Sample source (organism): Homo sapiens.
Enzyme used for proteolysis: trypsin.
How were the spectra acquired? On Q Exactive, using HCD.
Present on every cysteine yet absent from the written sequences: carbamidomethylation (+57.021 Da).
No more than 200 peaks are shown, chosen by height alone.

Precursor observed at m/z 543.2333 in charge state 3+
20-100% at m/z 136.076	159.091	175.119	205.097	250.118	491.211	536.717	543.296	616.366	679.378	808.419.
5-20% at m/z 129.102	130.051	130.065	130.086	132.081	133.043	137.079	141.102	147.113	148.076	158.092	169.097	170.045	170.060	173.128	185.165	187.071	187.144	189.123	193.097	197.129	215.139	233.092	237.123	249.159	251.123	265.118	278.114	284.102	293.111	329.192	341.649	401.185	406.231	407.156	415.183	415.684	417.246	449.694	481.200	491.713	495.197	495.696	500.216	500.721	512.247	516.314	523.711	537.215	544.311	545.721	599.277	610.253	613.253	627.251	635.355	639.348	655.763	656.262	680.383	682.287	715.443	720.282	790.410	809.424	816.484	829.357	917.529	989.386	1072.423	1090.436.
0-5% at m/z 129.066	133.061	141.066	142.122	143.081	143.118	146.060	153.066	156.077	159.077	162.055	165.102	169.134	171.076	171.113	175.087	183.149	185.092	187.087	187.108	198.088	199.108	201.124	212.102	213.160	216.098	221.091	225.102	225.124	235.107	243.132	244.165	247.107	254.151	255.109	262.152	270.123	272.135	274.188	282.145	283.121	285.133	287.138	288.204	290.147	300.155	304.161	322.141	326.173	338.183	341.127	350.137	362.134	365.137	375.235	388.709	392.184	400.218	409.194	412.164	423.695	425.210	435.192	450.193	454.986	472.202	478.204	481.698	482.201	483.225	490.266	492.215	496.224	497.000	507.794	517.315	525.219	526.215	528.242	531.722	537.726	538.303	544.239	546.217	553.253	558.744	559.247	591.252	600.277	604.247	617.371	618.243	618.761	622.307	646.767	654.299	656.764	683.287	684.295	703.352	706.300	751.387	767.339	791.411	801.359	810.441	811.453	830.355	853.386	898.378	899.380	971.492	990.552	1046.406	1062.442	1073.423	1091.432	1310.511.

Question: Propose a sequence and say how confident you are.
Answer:
  DRHSGEFCTYGELG [99%]

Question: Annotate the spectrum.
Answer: 133.043 [imm(C(cam))] | 136.076 [imm(Y)] | 137.079 [imm(Y) isotope] | 171.113 [y2-18] | 189.123 [y2] | 205.097 [b3^2+] | 255.109 [b2-17] | 272.135 [b2] | 300.155 [y3-18] | 322.141 [TYG internal] | 341.649 [b6^2+] | 409.194 [b3] | 415.183 [b7^2+] | 415.684 [b7^2+ isotope] | 495.197 [b8^2+] | 495.696 [b8^2+ isotope] | 496.224 [b4] | 536.717 [b9-18^2+] | 537.215 [b9-18^2+ isotope] | 545.721 [b9^2+] | 553.253 [b5] | 618.243 [b10-18^2+] | 627.251 [b10^2+] | 654.299 [a6] | 655.763 [b11^2+] | 656.262 [b11^2+ isotope] | 656.764 [b11^2+ 2nd isotope] | 682.287 [b6] | 683.287 [b6 isotope] | 720.282 [b12^2+] | 801.359 [a7] | 829.357 [b7] | 830.355 [b7 isotope] | 989.386 [b8] | 1062.442 [a9] | 1072.423 [b9-18] | 1073.423 [b9-18 isotope] | 1090.436 [b9] | 1091.432 [b9 isotope] | 1310.511 [b11]